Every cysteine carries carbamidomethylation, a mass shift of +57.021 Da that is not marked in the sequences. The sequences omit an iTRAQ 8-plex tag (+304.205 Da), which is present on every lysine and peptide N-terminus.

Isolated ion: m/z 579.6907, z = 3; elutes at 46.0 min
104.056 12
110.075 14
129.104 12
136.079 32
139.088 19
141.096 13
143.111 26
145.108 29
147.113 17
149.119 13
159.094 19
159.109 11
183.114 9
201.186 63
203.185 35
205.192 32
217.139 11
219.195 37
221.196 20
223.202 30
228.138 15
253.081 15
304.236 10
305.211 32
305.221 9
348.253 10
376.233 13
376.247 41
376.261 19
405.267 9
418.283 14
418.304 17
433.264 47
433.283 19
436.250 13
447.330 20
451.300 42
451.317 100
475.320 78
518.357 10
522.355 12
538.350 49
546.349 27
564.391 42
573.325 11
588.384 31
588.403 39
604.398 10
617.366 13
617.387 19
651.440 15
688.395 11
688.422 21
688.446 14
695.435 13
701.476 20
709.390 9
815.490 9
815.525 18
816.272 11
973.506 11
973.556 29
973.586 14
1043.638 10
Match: QLAALGDILSK (confident, 99%)
Formula: C64[13C]14H137N19[15N]2O22; Intensity explained: 25%; Backbone bonds with an ion: 8 of 10; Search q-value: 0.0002; Precursor neutral mass: 1736.050 Da; Order not fixed by the main ion series: L5-D7
Labelled peaks:
104.056 12 none
110.075 14 none
129.104 12 none
136.079 32 none
139.088 19 none
141.096 13 none
143.111 26 none
145.108 29 none
147.113 17 none
149.119 13 none
159.094 19 none
159.109 11 none
183.114 9 none
201.186 63 none
203.185 35 none
205.192 32 none
217.139 11 none
219.195 37 none
221.196 20 none
223.202 30 none
228.138 15 none
253.081 15 none
304.236 10 none
305.211 32 whole tag
305.221 9 none
348.253 10 none
376.233 13 none
376.247 41 none
376.261 19 none
405.267 9 a1
418.283 14 none
418.304 17 none
433.264 47 b1
433.283 19 none
436.250 13 none
447.330 20 none
451.300 42 none
451.317 100 y1
475.320 78 none
518.357 10 a2
522.355 12 none
538.350 49 y2
546.349 27 b2
564.391 42 none
573.325 11 none
588.384 31 none
588.403 39 none
604.398 10 none
617.366 13 none
617.387 19 b3
651.440 15 y3
688.395 11 none
688.422 21 b4
688.446 14 none
695.435 13 none
701.476 20 none
709.390 9 none
815.490 9 none
815.525 18 none
816.272 11 none
973.506 11 none
973.556 29 b7
973.586 14 none
1043.638 10 none

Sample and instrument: Sample: Felis catus. Sample details: time: 7 days post-infection. The protein sample was treated with trypsin for digestion. Analysis was carried out on TripleTOF 5600.